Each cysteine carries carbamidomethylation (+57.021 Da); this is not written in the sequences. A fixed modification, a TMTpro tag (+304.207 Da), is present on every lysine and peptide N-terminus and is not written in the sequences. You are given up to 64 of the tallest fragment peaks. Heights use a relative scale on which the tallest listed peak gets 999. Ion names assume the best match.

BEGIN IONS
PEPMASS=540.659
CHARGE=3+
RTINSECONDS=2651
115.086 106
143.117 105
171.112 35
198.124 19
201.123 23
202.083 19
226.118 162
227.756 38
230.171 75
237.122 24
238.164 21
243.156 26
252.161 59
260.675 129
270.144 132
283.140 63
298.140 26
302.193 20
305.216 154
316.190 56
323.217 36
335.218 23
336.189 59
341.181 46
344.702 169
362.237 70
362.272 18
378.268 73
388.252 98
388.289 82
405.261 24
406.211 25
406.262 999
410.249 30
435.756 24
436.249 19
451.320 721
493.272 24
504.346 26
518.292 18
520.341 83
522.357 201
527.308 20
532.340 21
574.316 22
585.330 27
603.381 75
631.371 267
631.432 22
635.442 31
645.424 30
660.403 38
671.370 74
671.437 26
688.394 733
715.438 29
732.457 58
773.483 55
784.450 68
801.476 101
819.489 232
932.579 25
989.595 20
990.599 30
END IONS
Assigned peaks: int. GL-CO 143.117, int. GL 171.112, int. PQ-CO 198.124, int. LS 201.123, int. PQ 226.118, int. PQG 283.140, int. LSN[Ammonia-loss] 298.140, tag ion 305.216, a1 378.268, b1 406.262, y5^2 410.249, y1 451.320, y2-H2O 504.346, y2 522.357, a3 603.381, b3 631.371, y3 635.442, a4 660.403, b4-NH3 671.370, b4 688.394, y4 732.457, a5 773.483, b5-NH3 784.450, b5 801.476, y5 819.489, y6 932.579, y7 989.595
Rank 1: TPQGLSN[Ammonia-loss]LAK
Conf.: likely, 75%

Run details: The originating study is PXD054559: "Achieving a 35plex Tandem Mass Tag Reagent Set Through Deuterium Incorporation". In terms of species, the sample is from Homo sapiens. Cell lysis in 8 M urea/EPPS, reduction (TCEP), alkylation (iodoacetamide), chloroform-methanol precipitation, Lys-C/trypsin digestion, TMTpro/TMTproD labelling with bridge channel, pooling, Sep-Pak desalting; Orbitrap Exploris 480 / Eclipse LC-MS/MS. Experimental condition: material: cells. Enzymatic digestion was performed using trypsin. Fragmentation used: HCD.